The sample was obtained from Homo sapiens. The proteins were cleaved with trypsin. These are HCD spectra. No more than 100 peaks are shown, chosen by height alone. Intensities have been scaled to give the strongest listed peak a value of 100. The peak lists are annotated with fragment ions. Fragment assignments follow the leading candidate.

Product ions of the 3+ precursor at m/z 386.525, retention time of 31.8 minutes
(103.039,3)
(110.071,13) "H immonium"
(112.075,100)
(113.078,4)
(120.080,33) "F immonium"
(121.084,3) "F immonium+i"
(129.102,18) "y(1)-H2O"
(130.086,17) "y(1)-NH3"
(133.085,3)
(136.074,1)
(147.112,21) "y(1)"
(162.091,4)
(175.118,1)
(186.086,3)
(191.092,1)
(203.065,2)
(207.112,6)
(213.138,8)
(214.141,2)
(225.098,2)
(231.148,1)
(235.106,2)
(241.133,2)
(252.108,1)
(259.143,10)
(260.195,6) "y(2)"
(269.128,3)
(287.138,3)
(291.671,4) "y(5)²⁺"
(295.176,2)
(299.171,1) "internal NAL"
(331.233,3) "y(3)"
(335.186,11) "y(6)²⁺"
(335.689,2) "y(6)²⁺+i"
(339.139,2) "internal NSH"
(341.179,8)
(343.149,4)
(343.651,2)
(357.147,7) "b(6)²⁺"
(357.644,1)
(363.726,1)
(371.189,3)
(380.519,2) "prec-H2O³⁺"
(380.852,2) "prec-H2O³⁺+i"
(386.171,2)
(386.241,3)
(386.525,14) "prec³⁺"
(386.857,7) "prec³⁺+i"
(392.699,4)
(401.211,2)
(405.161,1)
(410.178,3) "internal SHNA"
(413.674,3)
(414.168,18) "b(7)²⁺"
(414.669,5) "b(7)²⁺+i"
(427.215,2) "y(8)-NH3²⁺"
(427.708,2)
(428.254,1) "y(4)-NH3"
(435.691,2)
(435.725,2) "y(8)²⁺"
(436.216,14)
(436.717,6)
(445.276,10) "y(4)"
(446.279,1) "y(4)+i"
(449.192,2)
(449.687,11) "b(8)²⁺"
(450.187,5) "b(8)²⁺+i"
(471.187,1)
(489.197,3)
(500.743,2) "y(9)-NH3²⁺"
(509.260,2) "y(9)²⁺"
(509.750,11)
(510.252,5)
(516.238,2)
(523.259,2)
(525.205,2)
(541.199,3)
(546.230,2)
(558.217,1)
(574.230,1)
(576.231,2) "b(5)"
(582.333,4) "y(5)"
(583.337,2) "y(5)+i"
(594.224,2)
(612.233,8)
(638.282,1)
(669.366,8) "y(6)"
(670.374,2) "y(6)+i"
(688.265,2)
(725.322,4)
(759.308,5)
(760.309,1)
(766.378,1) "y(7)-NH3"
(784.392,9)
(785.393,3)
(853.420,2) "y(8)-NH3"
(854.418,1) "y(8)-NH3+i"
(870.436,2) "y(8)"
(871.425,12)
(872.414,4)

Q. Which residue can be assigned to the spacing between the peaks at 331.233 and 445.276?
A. The gap comes to 114.043. The residue that fits is asparagine (N), residue mass 114.043.

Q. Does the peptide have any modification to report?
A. Yes, as follows: carbamylation on the N-terminus.

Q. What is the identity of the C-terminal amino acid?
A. K, lysine.

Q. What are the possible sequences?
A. {"[Carbamyl]-PFSNSHNALK": "90%"}

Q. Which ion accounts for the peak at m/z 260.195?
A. m/z 260.195: y(2), the last 2 residues (LK), charge 1+.

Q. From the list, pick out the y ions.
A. y1, y2, y3, y4, y5, y6, y8 and y9.

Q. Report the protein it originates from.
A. Creatine kinase B-type (CKB, P12277), residues 2 to 11.

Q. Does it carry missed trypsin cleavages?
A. The peptide contains none.